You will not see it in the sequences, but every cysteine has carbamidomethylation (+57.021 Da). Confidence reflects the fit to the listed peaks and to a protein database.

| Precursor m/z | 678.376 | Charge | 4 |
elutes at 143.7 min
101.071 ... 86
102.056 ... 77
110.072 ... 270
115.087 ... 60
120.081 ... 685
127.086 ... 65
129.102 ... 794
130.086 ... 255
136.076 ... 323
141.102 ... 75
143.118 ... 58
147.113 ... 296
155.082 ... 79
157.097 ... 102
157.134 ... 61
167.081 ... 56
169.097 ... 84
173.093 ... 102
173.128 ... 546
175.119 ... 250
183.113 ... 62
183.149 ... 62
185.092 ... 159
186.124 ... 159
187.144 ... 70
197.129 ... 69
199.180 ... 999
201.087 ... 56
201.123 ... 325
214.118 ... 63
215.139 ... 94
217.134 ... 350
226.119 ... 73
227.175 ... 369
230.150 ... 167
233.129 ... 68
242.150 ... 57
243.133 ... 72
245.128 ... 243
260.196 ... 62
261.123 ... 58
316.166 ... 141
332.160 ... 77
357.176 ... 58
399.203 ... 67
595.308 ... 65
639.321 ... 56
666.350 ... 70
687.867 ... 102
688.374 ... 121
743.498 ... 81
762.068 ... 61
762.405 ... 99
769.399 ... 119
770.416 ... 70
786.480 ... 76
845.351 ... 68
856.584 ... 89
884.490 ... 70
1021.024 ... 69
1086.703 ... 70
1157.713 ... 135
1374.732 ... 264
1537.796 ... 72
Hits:
- IILSPFATTTKYPTFQDRPVSSLK	0.90
Molecular formula: C126H200N30O36; Calculated mass: 2709.4742 Da; Protein: SH3 domain-binding protein 4 (SH3BP4, Q9P0V3); Species: Homo sapiens; Neutral mass: 2709.475 Da; Residues the ladder does not order: L3-S4, P5-K11, P13-D17, R18-S22
Annotation:
mz,ion
199.180,a2
129.102,y1-H2O
120.081,immonium F
227.175,b2
136.076,immonium Y
147.113,y1
1374.732,y12
130.086,y1-NH3
316.166,internal PFA
688.374,y12++ isotope
769.399,y13++
687.867,y12++
762.405,y20+++ isotope
101.071,immonium Q
332.160,internal SPF
786.480,y7
1537.796,y13
884.490,y8-NH3
260.196,y2
762.068,y20+++

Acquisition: In terms of species, the sample is from Homo sapiens. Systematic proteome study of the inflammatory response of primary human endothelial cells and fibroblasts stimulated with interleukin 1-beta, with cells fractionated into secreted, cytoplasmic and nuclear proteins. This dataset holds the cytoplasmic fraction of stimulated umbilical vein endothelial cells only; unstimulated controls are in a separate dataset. Recorded for this sample: strain: HUVEC (primary human umbilical vein endothelial cells); material: endothelial cells; treatment: interleukin 1-beta; extract: cytoplasmic fraction; method: Q Exactive, data-dependent acquisition, label-free. Protein cleavage by trypsin. The experiment used HCD for fragmentation.